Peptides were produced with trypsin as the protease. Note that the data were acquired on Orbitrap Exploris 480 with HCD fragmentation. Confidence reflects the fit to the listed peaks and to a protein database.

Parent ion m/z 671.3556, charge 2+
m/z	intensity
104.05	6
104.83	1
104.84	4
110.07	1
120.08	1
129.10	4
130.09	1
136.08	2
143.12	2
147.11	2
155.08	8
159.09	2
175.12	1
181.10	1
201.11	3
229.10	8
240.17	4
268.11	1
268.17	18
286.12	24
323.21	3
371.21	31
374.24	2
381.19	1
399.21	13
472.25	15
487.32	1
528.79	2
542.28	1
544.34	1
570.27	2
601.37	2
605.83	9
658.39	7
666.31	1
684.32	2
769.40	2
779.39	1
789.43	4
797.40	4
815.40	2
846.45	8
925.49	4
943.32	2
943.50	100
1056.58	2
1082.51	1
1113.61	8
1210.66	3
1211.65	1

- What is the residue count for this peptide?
  Its length is 15 residues.

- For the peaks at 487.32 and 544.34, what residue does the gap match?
  Observed 57.02, residue mass 57.02, matched to glycine (G).

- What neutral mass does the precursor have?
  Taking the proton mass 1.00728 off the m/z and then multiplying by 2 gives 1340.697 Da.

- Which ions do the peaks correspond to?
  147.11 (y1), 374.24 (y4), 487.32 (y5), 544.34 (y6), 601.37 (y7), 658.39 (y8), 789.43 (y9), 846.45 (y10), 943.50 (y11), 472.25 (y11^2+), 1056.58 (y12), 528.79 (y12^2+), 1113.61 (y13), 1210.66 (y14), 605.83 (y14^2+), 229.10 (b2), 286.12 (b3), 399.21 (b4), 684.32 (b7), 1082.51 (b13), 129.10 (y1-H2O), 130.09 (y1-NH3), 268.11 (b3-H2O), 381.19 (b4-H2O), 666.31 (b7-H2O), 201.11 (a2), 371.21 (a4), 155.08 (internal PG), 268.17 (internal PGL), 104.05 (imm. M)

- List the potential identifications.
  MPGLPGMGGGLGGLK (secure, 99%)

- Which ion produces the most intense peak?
  m/z 943.50 represents y11, namely the last 11 residues (PGMGGGLGGLK), charge 1+.